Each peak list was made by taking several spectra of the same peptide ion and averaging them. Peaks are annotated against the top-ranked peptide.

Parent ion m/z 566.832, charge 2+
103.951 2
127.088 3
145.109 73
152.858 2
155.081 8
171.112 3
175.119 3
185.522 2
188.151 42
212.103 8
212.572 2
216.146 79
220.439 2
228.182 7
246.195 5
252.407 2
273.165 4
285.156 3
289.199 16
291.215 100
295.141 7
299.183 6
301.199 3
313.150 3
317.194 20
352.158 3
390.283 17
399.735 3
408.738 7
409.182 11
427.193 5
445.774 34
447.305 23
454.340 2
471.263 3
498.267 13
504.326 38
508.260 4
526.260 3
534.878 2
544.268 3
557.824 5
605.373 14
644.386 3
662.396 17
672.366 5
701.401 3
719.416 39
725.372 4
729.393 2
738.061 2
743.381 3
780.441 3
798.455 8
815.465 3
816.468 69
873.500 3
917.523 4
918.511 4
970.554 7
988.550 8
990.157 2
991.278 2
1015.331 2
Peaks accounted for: 127.088 int(PG-CO), 145.109 whole tag, 155.081 int(PG), 188.151 a1+, 212.103 int(PGG), 216.146 b1+, 289.199 a2+, 291.215 y1+, 299.183 b2-H2O+, 313.150 int(TPGG), 317.194 b2+, 390.283 y2+, 399.735 y8-H2O++, 408.738 y8++, 427.193 int(PGGTGG), 447.305 y3+, 471.263 b4+, 504.326 y4+, 557.824 prec-H2O++, 605.373 y5+, 644.386 y6-H2O+, 662.396 y6+, 701.401 y7-H2O+, 719.416 y7+, 725.372 b8-H2O+, 743.381 b8+, 798.455 y8-H2O+, 816.468 y8+, 917.523 y9+, 918.511 y9+ isotope
Peptide call: (+144.10)-ATPGGTGGVK(+144.10) 99%
Elemental formula: C43[13C]6H85N13[15N]2O15
Theoretical neutral mass: 1131.6492 Da
Explained intensity: 80%
Backbone bonds with an ion: 9 of 9

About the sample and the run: The sample under study is from Arabidopsis thaliana. Fragmentation by HCD.